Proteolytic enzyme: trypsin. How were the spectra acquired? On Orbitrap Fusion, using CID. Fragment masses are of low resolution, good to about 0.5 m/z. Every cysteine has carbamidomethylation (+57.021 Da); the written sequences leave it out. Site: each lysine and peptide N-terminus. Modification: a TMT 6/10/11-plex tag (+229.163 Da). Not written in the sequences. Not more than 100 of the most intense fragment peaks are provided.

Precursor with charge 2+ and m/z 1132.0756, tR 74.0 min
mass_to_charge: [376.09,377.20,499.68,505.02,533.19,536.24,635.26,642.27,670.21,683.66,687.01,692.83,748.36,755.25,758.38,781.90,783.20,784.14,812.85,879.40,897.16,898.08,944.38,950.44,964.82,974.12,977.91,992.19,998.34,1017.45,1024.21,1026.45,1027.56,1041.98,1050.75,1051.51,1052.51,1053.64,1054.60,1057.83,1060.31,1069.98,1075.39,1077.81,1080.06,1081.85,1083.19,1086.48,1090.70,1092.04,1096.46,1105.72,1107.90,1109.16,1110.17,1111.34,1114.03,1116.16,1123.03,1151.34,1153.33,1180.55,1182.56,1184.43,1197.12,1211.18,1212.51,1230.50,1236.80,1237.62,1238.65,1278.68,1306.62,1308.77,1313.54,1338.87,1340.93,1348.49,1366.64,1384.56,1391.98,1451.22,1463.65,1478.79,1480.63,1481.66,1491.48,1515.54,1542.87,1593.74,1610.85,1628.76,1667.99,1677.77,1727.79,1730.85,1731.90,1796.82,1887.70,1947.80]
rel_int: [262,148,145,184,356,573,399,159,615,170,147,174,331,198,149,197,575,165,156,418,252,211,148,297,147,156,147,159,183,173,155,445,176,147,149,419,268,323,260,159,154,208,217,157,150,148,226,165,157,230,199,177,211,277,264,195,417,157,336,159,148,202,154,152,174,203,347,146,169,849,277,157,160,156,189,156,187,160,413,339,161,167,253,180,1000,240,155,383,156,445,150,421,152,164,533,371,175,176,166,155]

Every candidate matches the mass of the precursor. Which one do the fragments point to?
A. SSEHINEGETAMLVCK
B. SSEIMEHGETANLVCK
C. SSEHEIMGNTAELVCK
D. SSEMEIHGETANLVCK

A
Matched b and y ions: 31 for A, 13 for B, 15 for C and 13 for D.

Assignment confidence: confident
Ion assignments:
536.24 → y2
635.26 → y3
748.36 → y4
879.40 → y5
950.44 → y6
1051.51 → y7
1180.55 → y8
1237.62 → y9
1366.64 → y10
1480.63 → y11
1593.74 → y12
1730.85 → y13
974.12 → y15²⁺
533.19 → b3
670.21 → b4
783.20 → b5
1026.45 → b7
1212.51 → b9
1313.54 → b10
1384.56 → b11
1515.54 → b12
758.38 → b12²⁺
1628.76 → b13
1727.79 → b14
1887.70 → b15
1463.65 → y11-NH3
642.27 → a4
755.25 → a5
998.34 → a7
376.09 → a2 or y1
1123.03 → precursor-H2O²⁺
784.14 → b5 13C
1027.56 → b7 13C
1052.51 → y7 13C
1238.65 → y9 13C
1481.66 → y11 13C
1731.90 → y13 13C